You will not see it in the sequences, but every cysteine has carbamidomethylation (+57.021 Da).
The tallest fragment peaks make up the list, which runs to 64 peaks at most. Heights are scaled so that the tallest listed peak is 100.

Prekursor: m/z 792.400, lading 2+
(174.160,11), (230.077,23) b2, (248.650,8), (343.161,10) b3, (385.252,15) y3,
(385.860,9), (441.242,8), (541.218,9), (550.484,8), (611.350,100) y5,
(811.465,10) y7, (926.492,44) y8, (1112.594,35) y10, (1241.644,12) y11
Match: DNLESVDSIPELPR (almost certain)
Formula: C67H110N18O26; Calculated mass: 1582.7839 Da; Bond coverage: 7 of 13; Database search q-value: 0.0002; Precursor neutral mass: 1582.785 Da; Order taken from the database: D1-N2, S5-V6, S8-I9, P10-E11, L12-R14

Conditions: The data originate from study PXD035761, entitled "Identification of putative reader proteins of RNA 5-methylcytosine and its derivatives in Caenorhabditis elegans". The sample was prepared from Caenorhabditis elegans. Experimental condition: material: whole worm lysate, RNA bait pulldown; time: gravid adult; medium: NGM plates with E. coli HB101. Proteins were proteolysed with trypsin. Instrument used: Q Exactive. Multiply charged fragments may be listed at their singly charged m/z, since the data were charge-deconvoluted.